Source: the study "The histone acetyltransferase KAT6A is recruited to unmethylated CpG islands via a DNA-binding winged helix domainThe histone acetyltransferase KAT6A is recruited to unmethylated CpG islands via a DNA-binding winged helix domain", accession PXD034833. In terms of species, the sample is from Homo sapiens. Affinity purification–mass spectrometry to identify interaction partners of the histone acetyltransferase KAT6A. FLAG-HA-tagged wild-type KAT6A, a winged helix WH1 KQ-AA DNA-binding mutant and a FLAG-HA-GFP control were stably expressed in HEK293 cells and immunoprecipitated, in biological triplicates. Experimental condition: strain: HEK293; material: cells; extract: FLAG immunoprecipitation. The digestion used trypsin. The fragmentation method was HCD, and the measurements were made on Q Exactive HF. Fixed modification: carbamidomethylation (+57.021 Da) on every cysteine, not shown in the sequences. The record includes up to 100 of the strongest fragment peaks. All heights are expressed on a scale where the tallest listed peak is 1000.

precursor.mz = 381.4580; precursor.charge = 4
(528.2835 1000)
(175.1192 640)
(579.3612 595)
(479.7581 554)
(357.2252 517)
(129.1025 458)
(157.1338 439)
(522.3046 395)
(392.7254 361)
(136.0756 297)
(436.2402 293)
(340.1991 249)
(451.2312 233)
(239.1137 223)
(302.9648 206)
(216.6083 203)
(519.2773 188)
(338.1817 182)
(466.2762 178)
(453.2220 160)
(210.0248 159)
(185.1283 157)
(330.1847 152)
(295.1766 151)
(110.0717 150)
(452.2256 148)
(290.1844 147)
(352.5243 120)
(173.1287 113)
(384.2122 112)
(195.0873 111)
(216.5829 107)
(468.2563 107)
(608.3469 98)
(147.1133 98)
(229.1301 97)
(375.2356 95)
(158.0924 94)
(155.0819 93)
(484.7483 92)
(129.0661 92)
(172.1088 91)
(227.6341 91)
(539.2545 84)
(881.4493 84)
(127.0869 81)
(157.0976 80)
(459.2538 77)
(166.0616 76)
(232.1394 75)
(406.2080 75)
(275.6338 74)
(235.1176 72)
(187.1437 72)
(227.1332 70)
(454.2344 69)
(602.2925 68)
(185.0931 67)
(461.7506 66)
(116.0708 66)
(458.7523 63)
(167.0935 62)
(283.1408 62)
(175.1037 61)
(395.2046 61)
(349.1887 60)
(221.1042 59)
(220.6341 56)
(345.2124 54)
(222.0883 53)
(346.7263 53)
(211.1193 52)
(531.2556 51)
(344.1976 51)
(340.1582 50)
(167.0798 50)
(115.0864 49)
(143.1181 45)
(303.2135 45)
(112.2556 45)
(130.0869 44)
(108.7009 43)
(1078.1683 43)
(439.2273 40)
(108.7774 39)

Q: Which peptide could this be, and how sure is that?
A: KGPGQPSSPQRLDR, confident, 99%

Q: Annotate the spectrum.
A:
- y1-NH3, 158.0924
- y1, 175.1192
- internal PGQ, 283.1408
- b4, 340.1991
- y5++, 344.1976
- y9+++, 352.5243
- y6-NH3++, 384.2122
- y6++, 392.7254
- y7++, 436.2402
- b5-NH3, 451.2312
- b5, 468.2563
- y8++, 479.7581
- y9-H2O++, 519.2773
- y9++, 528.2835

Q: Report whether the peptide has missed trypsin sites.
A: 2, after K1 and R11.

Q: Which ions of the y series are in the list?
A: y1, y5, y6, y7, y8 and y9.

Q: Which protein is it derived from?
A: CD2 antigen cytoplasmic tail-binding protein 2 (CD2BP2, O95400), residues 188 to 201.

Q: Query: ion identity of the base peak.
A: The peak at m/z 528.2835 is y9++: the last 9 residues (PSSPQRLDR), charge 2+.